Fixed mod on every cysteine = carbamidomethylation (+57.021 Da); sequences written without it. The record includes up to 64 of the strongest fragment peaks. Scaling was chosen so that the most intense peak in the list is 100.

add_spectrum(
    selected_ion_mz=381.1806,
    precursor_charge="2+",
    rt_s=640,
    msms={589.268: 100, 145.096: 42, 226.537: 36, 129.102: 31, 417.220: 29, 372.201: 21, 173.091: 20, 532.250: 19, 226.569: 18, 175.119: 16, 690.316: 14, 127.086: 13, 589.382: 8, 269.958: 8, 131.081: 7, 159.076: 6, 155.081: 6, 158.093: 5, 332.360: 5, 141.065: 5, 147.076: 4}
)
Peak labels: 131.081 (TG-CO internal); 141.065 (TG-H2O internal); 145.096 (a(2)); 155.081 (b(2)-H2O); 158.093 (y(1)-NH3); 159.076 (TG internal); 173.091 (b(2)); 175.119 (y(1)); 417.220 (y(3)); 532.250 (y(4)); 589.268 (y(5)); 690.316 (y(6))
Likeliest peptide: ATGDNQR 99%
PTMs: none
Theoretical neutral mass: 760.3464 Da
Precursor error: +0.4 ppm
Cleavages seen: 5 of 6
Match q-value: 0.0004
Neutral mass: 760.347 Da
Order not shown by the fragments: N5-Q6

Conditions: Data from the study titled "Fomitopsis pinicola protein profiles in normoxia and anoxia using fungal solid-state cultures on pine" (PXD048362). The biological material was derived from Fomitopsis pinicola. Protein cleavage by trypsin. Mass spectrometer: Orbitrap Exploris 480.